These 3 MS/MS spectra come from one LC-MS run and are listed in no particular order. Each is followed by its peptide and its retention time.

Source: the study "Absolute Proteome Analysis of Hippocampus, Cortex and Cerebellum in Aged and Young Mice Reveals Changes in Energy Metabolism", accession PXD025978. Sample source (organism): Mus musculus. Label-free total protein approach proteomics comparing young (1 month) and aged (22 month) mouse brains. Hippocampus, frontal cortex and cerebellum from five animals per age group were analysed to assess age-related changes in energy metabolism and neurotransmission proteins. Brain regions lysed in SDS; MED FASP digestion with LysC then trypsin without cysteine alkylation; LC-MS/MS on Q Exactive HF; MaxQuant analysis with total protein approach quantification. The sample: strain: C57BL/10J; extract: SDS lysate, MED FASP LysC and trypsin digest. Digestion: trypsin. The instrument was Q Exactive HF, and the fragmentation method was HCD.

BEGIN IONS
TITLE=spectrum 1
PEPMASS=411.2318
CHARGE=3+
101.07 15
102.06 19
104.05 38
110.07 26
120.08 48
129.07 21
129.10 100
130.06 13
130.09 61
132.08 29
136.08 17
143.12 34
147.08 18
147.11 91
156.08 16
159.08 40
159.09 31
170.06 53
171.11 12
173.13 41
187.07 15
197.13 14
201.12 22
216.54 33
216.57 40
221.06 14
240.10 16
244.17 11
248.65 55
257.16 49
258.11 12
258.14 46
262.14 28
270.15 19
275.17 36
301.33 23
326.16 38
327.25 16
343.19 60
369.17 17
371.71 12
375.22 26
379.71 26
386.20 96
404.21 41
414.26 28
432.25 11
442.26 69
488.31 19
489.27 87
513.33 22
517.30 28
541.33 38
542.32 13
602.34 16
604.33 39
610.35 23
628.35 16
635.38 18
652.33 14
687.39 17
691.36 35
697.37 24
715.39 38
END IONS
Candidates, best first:
1. WRVVSSIEQK, confident, 99%
Fragment assignments:
m/z 147.11: y1
m/z 275.17: y2
m/z 404.21: y3
m/z 517.30: y4
m/z 604.33: y5
m/z 691.36: y6
m/z 442.26: b3
m/z 541.33: b4
m/z 628.35: b5
m/z 715.39: b6
m/z 129.10: y1-H2O
m/z 130.09: y1-NH3
m/z 258.14: y2-NH3
m/z 386.20: y3-H2O
m/z 326.16: b2-NH3
m/z 610.35: b5-H2O
m/z 697.37: b6-H2O
m/z 414.26: a3
m/z 687.39: a6
m/z 173.13: int SI-CO
m/z 201.12: int SI
m/z 240.10: int EQ-H2O
m/z 258.11: int EQ
m/z 101.07: immonium Q
m/z 102.06: immonium E
m/z 159.09: immonium W
Elution time: 44.7 minutes

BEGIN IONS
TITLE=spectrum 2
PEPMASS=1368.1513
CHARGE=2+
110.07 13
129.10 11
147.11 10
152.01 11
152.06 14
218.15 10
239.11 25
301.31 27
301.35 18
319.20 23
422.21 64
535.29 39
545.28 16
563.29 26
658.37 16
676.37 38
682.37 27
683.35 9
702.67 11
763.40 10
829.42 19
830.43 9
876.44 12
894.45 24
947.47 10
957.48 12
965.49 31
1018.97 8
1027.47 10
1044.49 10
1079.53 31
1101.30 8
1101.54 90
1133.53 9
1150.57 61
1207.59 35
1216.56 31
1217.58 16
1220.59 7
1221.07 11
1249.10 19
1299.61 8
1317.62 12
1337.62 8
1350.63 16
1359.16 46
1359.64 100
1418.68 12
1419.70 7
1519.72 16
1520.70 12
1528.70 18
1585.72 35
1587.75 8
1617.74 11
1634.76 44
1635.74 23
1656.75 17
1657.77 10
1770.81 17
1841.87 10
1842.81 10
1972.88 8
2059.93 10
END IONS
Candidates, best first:
1. HTGPGILSMANAGPNTN(+0.98)GSQFFICTAK, confident, 99%
Fragment assignments:
m/z 147.11: y1
m/z 218.15: y2
m/z 319.20: y3
m/z 422.21: y4
m/z 535.29: y5
m/z 682.37: y6
m/z 829.42: y7
m/z 957.48: y8
m/z 1101.54: y10
m/z 1216.56: y11
m/z 1317.62: y12
m/z 1528.70: y14
m/z 1585.72: y15
m/z 1656.75: y16
m/z 1770.81: y17
m/z 1841.87: y18
m/z 1972.88: y19
m/z 2059.93: y20
m/z 1220.59: y24++
m/z 1249.10: y25++
m/z 1299.61: y26++
m/z 239.11: b2
m/z 563.29: b6
m/z 676.37: b7
m/z 763.40: b8
m/z 894.45: b9
m/z 965.49: b10
m/z 1079.53: b11
m/z 1150.57: b12
m/z 1207.59: b13
m/z 1418.68: b15
m/z 1519.72: b16
m/z 1634.76: b17
m/z 1027.47: b21++
m/z 129.10: y1-H2O
m/z 545.28: b6-H2O
m/z 658.37: b7-H2O
m/z 876.44: b9-H2O
m/z 947.47: b10-H2O
m/z 1133.53: b12-NH3
m/z 1617.74: b17-NH3
m/z 1018.97: b21-NH3++
m/z 1359.16: precursor-H2O++
m/z 1359.64: precursor-NH3++
m/z 110.07: immonium H
Elution time: 98.8 minutes

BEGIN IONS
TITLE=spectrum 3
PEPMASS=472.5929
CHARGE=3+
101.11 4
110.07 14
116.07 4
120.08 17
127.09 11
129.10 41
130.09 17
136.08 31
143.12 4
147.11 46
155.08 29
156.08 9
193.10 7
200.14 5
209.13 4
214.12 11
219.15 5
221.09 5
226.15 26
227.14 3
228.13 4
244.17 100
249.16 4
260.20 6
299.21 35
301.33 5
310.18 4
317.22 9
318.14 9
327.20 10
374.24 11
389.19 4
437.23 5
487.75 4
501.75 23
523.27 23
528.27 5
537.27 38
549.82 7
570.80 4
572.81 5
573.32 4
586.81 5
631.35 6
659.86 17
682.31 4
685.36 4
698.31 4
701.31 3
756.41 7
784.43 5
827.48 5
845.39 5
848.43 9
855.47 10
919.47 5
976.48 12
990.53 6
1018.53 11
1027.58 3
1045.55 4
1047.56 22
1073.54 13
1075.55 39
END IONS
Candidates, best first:
1. PGYANTLREAVPK, confident, 99%
Fragment assignments:
m/z 147.11: y1
m/z 244.17: y2
m/z 549.82: y10++
m/z 631.35: y11++
m/z 659.86: y12++
m/z 155.08: b2
m/z 318.14: b3
m/z 389.19: b4
m/z 437.23: b8++
m/z 501.75: b9++
m/z 1073.54: b10
m/z 537.27: b10++
m/z 586.81: b11++
m/z 129.10: y1-H2O
m/z 130.09: y1-NH3
m/z 226.15: y2-H2O
m/z 227.14: y2-NH3
m/z 528.27: b10-H2O++
m/z 127.09: a2
m/z 1045.55: a10
m/z 193.10: int GY-CO
m/z 221.09: int GY
m/z 101.11: immonium K
m/z 136.08: immonium Y
Elution time: 56.3 minutes